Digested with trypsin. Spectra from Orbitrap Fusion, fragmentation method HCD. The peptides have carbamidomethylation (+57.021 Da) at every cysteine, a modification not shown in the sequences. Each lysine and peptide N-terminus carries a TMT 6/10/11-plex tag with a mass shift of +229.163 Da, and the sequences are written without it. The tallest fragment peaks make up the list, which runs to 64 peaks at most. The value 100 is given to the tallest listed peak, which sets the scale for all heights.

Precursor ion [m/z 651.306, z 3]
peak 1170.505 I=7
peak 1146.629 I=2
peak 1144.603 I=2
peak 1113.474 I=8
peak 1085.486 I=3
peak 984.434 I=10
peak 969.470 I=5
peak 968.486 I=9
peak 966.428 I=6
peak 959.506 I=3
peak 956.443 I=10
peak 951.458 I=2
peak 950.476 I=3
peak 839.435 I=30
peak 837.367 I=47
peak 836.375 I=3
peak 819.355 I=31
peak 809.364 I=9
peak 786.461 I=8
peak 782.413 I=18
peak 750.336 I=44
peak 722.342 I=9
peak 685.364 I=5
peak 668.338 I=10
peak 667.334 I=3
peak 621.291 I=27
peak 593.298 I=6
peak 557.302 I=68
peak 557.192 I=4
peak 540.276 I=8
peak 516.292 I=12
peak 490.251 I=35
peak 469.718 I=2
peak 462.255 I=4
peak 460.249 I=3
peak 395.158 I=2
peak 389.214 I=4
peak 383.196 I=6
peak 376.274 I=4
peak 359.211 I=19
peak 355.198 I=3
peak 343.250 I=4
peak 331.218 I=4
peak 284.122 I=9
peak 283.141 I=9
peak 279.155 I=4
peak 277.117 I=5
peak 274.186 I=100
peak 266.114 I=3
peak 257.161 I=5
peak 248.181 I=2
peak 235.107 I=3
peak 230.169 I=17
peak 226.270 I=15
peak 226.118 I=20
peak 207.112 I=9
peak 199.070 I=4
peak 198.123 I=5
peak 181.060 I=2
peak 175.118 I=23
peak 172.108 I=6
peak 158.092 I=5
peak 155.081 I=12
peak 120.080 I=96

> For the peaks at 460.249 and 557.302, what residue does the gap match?
The step is 97.053; proline (P) has residue mass 97.053 and matches it.

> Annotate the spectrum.
mz,ion
120.080,immonium F
155.081,GP internal
158.092,y1-NH3
175.118,y1
198.123,PQ-CO internal
207.112,SF-CO internal
226.118,PQ internal
230.169,intact tag
235.107,SF internal
257.161,y2-NH3
266.114,EGP-H2O internal
274.186,y2
277.117,FE internal
279.155,y5++
283.141,GPQ internal
284.122,EGP internal
331.218,a1
359.211,b1
383.196,y7-NH3++
389.214,y3
460.249,y4
462.255,a2
490.251,b2
540.276,y5-NH3
557.302,y5
593.298,a3
621.291,b3
668.338,y6-NH3
685.364,y6
722.342,a4
750.336,b4
782.413,y7
819.355,b5-H2O
837.367,b5
839.435,y8
951.458,y9-NH3
956.443,a6
966.428,b6-H2O
984.434,b6
1085.486,a7
1113.474,b7
1170.505,b8

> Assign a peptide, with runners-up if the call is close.
EMMESFEGPQPADVR [99%]

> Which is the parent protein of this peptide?
RNA-binding protein 5 (RBM5, P52756), residues 116 to 130.

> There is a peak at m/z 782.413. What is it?
Identity of m/z 782.413: y7 - the last 7 residues (PQPADVR), charge 1+.

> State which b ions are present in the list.
b1, b2, b3, b4, b5, b6, b7 and b8.